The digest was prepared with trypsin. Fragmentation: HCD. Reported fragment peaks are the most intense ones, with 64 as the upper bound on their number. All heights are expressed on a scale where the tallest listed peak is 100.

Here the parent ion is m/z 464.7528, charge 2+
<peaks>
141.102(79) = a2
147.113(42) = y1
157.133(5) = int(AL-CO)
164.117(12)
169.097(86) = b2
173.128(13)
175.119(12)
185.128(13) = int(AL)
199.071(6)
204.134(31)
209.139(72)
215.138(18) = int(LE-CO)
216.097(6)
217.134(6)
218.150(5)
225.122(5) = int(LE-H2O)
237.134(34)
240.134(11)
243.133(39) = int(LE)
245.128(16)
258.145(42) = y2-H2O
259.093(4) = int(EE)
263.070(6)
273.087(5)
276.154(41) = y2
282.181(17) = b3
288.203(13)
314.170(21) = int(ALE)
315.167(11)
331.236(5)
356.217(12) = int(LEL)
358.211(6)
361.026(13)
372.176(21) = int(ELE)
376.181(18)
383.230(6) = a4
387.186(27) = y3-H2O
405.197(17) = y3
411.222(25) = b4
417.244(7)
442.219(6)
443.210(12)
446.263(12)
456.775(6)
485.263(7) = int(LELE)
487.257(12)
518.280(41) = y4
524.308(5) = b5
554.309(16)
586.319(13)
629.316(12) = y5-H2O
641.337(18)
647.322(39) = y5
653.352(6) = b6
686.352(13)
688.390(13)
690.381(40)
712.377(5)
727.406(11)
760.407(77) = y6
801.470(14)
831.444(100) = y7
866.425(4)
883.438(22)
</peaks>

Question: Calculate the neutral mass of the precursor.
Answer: 927.491 Da, found by subtracting 1.00728 from the m/z and multiplying the difference by 2.

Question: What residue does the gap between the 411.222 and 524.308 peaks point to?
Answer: A gap of 113.086 fits leucine or isoleucine (L/I), residue mass 113.084.

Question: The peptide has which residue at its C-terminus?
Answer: Lysine (K)

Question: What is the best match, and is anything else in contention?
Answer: PALELEEK
P(correct): 99%

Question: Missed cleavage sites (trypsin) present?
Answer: None.

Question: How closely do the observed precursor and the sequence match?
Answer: The calculated value is m/z 464.7529, and the resulting error is -0.3 ppm.

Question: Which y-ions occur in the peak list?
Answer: y1, y2, y3, y4, y5, y6 and y7.